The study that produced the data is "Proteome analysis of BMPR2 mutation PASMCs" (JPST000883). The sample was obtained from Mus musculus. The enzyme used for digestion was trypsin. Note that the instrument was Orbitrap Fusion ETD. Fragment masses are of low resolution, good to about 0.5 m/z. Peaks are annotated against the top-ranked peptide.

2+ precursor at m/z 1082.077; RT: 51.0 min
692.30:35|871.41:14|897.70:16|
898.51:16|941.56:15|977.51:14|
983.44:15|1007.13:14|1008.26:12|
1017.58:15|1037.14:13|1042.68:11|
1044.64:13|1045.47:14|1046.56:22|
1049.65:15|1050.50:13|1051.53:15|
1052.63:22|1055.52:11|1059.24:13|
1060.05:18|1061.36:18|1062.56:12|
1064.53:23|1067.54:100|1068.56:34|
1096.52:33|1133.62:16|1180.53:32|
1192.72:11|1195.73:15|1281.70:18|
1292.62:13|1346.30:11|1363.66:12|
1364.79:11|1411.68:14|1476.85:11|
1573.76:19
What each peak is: 871.41 (y9) | 1067.54 (y11) | 1180.53 (y12) | 1281.70 (y13) | 1573.76 (y15) | 983.44 (b8) | 1096.52 (b9) | 1292.62 (b11) | 1363.66 (b12) | 1476.85 (b13) | 1068.56 (y11 13C) | 1364.79 (b12 13C)
Suggested sequence: VKNTFYETLPVAINGNGPTK [90%]
Mods: none
Formula: C98H155N25O30
Monoisotopic mass: 2162.1372 Da
Backbone bonds with an ion: 7 of 19
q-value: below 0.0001
Protein: Procollagen-lysine,2-oxoglutarate 5-dioxygenase 2 (Plod2, Q9R0B9)
Residues: 240-259
Taxon: Mus musculus
Order not fixed by the main ion series: V1-F5, Y6-E7, P10-V11, N14-K20